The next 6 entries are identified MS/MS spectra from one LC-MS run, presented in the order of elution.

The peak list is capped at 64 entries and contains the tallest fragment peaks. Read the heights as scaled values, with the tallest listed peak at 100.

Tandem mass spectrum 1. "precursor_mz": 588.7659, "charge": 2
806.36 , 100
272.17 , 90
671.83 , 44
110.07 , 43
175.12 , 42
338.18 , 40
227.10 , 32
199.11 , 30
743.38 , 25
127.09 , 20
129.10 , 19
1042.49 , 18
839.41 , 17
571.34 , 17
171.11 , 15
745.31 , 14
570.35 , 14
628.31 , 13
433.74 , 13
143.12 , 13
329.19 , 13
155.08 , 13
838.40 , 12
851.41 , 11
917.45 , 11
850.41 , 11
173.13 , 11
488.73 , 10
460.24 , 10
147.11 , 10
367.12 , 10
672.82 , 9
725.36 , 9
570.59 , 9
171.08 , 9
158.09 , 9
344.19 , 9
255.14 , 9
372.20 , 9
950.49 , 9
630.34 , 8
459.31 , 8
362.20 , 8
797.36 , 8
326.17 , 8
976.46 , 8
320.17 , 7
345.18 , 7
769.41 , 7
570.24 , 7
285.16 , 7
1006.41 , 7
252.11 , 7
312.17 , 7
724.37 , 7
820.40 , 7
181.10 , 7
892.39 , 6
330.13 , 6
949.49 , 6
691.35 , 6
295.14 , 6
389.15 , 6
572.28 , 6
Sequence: VANFDENDPR
How sure: 99%
Elemental formula: C49H73N15O19
Theoretical neutral mass: 1175.5207 Da
Observed mass: 1175.517 Da
Peptide ends: one end was not made by the enzyme
Ions assigned: 272.17 (y2), 175.12 (y1), 171.11 (b2), 745.31 (y6), 143.12 (a2), 158.09 (y1-NH3), 255.14 (y2-NH3), 285.16 (b3), 1006.41 (y8), 892.39 (y7)

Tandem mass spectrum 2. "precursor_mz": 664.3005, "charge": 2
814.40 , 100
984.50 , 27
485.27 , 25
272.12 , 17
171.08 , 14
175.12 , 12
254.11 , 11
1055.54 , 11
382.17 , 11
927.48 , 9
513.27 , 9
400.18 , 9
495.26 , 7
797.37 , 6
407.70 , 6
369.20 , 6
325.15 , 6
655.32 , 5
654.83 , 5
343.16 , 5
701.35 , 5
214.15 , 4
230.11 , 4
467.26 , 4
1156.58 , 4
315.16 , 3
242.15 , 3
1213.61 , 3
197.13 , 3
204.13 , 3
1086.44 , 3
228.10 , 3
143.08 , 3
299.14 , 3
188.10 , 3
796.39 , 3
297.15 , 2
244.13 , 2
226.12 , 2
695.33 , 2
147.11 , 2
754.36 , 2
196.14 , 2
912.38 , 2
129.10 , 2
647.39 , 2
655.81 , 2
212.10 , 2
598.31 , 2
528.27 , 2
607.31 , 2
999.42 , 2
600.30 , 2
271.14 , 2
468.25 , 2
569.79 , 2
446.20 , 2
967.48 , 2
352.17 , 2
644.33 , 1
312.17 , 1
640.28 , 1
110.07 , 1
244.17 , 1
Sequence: QLSSGC(+57.02)YDNVGK
How sure: 85%
Competing matches: anything else 15%
Elemental formula: C54H86N16O21S
Theoretical neutral mass: 1326.5874 Da
Observed mass: 1326.586 Da
Peptide ends: one end was not made by the enzyme
Ions assigned: 214.15 (a2), 242.15 (b2), 204.13 (y2), 1086.44 (y10), 695.33 (y6), 147.11 (y1), 912.38 (y8), 129.10 (y1-H2O), 999.42 (y9)

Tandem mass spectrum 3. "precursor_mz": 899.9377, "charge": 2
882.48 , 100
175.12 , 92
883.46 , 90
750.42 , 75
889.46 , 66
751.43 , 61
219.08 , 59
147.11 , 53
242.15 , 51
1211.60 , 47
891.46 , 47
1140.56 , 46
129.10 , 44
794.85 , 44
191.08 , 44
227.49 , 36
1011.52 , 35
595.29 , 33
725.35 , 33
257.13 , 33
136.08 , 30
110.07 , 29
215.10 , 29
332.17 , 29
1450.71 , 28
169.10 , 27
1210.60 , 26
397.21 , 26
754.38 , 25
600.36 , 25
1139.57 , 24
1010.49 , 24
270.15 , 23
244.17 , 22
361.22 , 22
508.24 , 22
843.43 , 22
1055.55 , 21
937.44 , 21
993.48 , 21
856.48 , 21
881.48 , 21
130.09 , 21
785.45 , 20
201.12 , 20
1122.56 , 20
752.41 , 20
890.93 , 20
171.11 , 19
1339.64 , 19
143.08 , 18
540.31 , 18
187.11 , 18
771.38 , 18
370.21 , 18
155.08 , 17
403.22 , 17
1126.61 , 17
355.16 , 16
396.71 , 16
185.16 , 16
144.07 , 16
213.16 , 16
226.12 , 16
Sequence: SMIQQAEEMPHIQQK picked at isotope +1
How sure: 90%
Competing matches: SMIQQ(+0.98)AEEMPHIQQK 5%
Deamidation and a 13C precursor both add about 1 Da.
Elemental formula: C75H124N22O25S2
Theoretical neutral mass: 1796.8549 Da
Observed mass: 1797.861 Da (M+1 peak)
Ions assigned (first sequence): 882.48 (y7 M+1), 750.42 (y6), 219.08 (b2), 147.11 (y1), 1211.60 (y10 M+1), 129.10 (y1-H2O), 191.08 (a2), 725.35 (y12-NH3(2+)), 110.07 (imm. H), 332.17 (b3), 1210.60 (y10), 1139.57 (y9), 1010.49 (y8), 993.48 (y8-NH3), 881.48 (y7), 130.09 (y1-NH3), 890.93 (prec-NH3(2+)), 370.21 (int(IQQ)), 403.22 (y3)

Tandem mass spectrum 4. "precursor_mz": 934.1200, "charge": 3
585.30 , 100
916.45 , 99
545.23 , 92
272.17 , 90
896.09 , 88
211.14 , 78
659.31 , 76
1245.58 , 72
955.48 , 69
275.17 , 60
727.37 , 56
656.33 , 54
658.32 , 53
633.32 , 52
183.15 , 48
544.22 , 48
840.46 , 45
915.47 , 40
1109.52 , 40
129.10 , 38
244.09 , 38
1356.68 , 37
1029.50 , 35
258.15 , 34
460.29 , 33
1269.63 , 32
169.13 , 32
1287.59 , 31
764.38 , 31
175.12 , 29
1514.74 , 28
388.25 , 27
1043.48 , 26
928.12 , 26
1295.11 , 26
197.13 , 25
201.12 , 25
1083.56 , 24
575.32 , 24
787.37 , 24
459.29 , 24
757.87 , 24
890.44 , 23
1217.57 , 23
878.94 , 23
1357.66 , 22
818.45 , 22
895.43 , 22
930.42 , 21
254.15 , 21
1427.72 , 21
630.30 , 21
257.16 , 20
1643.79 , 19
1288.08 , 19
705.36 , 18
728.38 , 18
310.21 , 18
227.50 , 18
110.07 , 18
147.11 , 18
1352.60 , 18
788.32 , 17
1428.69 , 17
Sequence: LPVGSQC(+57.02)SVDLESASGEKDLAAPSEPR picked at isotope +1
How sure: 99%
Elemental formula: C116H191N33O45S
Theoretical neutral mass: 2798.3393 Da
Observed mass: 2799.338 Da (M+1 peak)
Ions assigned: 585.30 (y5), 272.17 (y2), 896.09 (y26(3+)), 211.14 (b2), 1245.58 (y24(2+)), 955.48 (y9), 727.37 (y7), 656.33 (y6), 183.15 (a2), 840.46 (y8), 1109.52 (y21(2+)), 1356.68 (y13), 1029.50 (y20(2+)), 258.15 (int(EK)), 1269.63 (y12), 169.13 (int(PV-CO)), 175.12 (y1), 1514.74 (y15), 1043.48 (b10), 928.12 (prec-NH3(3+)), 1295.11 (y25(2+)), 197.13 (int(PV)), 1083.56 (y10), 757.87 (y15(2+)), 878.94 (y17(2+)), 254.15 (int(PVG)), 1427.72 (y14), 1643.79 (y16), 705.36 (y14-H2O(2+)), 310.21 (b3)

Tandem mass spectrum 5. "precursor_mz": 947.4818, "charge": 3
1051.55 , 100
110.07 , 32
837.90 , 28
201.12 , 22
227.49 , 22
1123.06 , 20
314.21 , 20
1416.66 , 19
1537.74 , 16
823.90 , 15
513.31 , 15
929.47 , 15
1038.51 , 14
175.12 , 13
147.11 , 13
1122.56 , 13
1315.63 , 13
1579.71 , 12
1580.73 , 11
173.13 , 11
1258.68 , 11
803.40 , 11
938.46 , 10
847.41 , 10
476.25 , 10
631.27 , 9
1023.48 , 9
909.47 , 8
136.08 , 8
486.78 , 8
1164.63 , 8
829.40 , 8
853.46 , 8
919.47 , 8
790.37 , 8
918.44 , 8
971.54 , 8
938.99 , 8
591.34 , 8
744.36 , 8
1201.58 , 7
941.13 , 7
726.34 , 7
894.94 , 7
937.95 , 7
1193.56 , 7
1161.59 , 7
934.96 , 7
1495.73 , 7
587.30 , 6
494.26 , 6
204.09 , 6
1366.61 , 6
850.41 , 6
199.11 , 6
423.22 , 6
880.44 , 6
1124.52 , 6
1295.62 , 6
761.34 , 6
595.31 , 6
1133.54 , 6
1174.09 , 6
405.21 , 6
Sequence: RLPPLQEHPLYKDEVC(+57.02)YIFHQR picked at isotope +2
How sure: 85%
Competing matches: anything else 15%
Elemental formula: C130H196N36O34S
Theoretical neutral mass: 2837.4435 Da
Observed mass: 2839.424 Da (M+2 peak)
Ions assigned: 110.07 (imm. H), 175.12 (y1), 1122.56 (y8), 1023.48 (y7), 136.08 (imm. Y), 829.40 (y12(2+)), 971.54 (b8), 591.34 (b10(2+)), 587.30 (y4), 1366.61 (y10)

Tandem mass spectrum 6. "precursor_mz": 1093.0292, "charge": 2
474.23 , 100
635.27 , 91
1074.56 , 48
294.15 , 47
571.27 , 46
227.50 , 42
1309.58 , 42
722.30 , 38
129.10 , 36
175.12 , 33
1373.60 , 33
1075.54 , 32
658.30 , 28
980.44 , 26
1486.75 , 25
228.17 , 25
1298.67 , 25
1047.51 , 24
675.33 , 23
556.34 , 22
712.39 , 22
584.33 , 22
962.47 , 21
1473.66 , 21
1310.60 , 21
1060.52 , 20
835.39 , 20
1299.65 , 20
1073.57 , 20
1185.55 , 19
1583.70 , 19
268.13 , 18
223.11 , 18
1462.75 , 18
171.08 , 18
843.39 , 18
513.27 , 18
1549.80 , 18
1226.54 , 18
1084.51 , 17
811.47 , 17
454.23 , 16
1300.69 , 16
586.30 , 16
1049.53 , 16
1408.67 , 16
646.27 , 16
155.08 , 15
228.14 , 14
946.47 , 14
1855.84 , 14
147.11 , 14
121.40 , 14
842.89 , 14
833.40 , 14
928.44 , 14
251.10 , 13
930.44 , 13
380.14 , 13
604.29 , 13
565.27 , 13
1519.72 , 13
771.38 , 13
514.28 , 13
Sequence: VKENIQVFDFELSPEDM(+15.99)K picked at isotope +1
How sure: 99%
Elemental formula: C97H150N22O33S
Theoretical neutral mass: 2183.0456 Da
Observed mass: 2184.044 Da (M+1 peak)
Ions assigned: 635.27 (y5), 1074.56 (b9 M+1), 294.15 (y2), 722.30 (y6), 129.10 (y1-H2O), 1373.60 (y11), 658.30 (y6-CH4SO), 228.17 (b2), 1047.51 (y9-CH4SO), 675.33 (b11(2+)), 712.39 (b6), 835.39 (y7), 1073.57 (b9), 1583.70 (y13-NH3), 1462.75 (b12), 1549.80 (b13), 1226.54 (y10), 811.47 (b7), 454.23 (b4-NH3), 1408.67 (y12-CH4SO), 147.11 (y1)

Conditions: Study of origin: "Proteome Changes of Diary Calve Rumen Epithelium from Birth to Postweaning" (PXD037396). The sample was prepared from Bos taurus. Experimental condition: strain: Holstein; material: rumen epithelium. The protein sample was treated with trypsin for digestion. Instrument and fragmentation method: Q Exactive HF, HCD.